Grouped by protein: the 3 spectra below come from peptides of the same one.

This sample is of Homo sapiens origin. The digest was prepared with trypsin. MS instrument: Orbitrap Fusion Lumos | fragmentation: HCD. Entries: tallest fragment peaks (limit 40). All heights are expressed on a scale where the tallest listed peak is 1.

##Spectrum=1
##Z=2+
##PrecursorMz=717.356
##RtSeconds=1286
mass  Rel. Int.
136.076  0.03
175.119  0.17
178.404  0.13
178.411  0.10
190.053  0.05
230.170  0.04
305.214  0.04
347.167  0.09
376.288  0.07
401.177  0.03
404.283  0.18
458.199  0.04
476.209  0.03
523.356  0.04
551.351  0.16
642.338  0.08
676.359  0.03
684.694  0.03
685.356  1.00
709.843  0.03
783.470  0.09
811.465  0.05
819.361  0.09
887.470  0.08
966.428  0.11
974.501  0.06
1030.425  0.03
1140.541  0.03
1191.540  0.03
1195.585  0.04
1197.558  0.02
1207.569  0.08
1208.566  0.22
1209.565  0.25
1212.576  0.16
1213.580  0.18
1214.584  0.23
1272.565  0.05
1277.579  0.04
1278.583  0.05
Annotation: 175.119 y1 +R | 347.167 y3 +GD | 476.209 y4 +E | 1030.425 y8 | 404.283 b1 +(tmtpro)-V | 551.351 b2 +F | 811.465 b4 +PY | 458.199 y4-H2O | 819.361 y7-CH4SO | 966.428 y8-CH4SO | 376.288 a1 | 523.356 a2 | 783.470 a4 | 685.356 parent-CH4SO++ | 136.076 imm Y | 305.214 whole tag
Call: (tmtpro)-VFPYM(ox)EGDR (99%)

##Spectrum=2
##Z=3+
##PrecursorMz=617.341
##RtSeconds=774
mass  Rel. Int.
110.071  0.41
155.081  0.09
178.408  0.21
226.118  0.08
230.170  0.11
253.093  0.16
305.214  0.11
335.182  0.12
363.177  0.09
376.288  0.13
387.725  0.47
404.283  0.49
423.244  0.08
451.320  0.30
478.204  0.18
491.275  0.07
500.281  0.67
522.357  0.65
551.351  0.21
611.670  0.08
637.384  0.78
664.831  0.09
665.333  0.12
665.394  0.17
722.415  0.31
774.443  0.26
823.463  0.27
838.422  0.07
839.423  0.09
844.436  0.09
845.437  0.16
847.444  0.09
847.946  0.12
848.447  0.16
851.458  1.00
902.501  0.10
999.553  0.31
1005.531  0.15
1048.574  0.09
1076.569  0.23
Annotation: 451.320 y1 +K(tmtpro) | 522.357 y2 +A | 637.384 y3 +D | 774.443 y4 +H | 387.725 y4++ | 423.244 y5++ +A | 902.501 y6 +G | 999.553 y7 +P | 500.281 y7++ | 404.283 b1 +(tmtpro)-V | 551.351 b2 +F | 665.394 b3 +N | 722.415 b4 +G | 851.458 b5 +E | 1005.531 b7 +PG | 1076.569 b8 +A | 664.831 b10++ +HD | 491.275 y7-H2O++ | 376.288 a1 | 823.463 a5 | 1048.574 a8 | 611.670 parent-NH3+++ | 155.081 int PG | 226.118 int PGA | 253.093 int HD | 363.177 int PGAH | 478.204 int PGAHD | 110.071 imm H | 305.214 whole tag | 665.333 b10++ iso1
Call: (tmtpro)-VFNGEPGAHDAK(tmtpro) (99%)

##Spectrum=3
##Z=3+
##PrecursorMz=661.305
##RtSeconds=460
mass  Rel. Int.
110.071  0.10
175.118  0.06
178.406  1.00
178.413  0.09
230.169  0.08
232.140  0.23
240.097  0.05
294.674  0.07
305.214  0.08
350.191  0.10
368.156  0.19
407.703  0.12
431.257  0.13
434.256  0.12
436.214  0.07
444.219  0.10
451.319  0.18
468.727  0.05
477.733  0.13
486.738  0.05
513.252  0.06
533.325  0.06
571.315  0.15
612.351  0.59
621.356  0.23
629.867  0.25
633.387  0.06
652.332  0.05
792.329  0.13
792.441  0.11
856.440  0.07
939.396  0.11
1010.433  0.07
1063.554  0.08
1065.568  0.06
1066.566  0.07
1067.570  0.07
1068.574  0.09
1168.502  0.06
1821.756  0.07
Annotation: 175.118 y1 +R | 232.140 y2 +G | 444.219 y4 +PD | 792.329 y7 +SC(cam)T | 939.396 y8 +F | 1010.433 y9 +A | 1168.502 y11 +GT | 434.256 b1 +(tmtpro)-E | 571.315 b2 +H | 350.191 b3++ +Q | 407.703 b4++ +D | 436.214 b5++ +G | 486.738 b6++ +T | 477.733 b6-H2O++ | 513.252 b7-H2O++ | 110.071 imm H | 305.214 whole tag
Call: (tmtpro)-EHQDGTAFSC(cam)TPDGR (99%)

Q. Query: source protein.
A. Histone-lysine N-methyltransferase NSD2 (NSD2, O96028).

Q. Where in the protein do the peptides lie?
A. VFNGEPGAHDAK (86-97), VFPYMEGDR (936-944), EHQDGTAFSCTPDGR (1306-1320).

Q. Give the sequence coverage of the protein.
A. Sequence coverage: 36/1365 residues, 3%.